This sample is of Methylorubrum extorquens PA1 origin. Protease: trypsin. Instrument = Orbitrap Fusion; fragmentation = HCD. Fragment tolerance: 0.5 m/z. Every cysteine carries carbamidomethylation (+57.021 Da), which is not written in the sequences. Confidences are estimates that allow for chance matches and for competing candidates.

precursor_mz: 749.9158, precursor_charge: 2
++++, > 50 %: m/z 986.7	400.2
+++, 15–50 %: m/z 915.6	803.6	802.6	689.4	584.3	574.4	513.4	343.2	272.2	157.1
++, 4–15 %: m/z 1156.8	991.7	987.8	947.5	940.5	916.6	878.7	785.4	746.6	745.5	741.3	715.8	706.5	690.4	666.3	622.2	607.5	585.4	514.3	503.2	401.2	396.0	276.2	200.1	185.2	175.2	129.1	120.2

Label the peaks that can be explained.
ion	m/z
b4+	400.2
y9+	986.7
b5+	513.4
b6+	584.3
y7+	802.6
y8+	915.6
b2+	272.2
y6+	689.4
b3+	343.2
y5+	574.4
b1+	157.1
y7+ iso1	803.6
y6+ iso1	690.4
a1+	129.1
y8+ iso1	916.6
y4+	503.2
b6+ iso1	585.4
b5+ iso1	514.3
y9+ iso1	987.8
precursor-H2O++	741.3
y7-NH3+	785.4
b4+ iso1	401.2
y1+	175.2
y11+	1156.8
y2+	276.2

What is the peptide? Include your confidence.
{"[Carbamyl]-IDAGLALIDANLTR": "90%"}

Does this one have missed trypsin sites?
No missed sites.

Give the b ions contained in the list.
b1, b2, b3, b4, b5 and b6.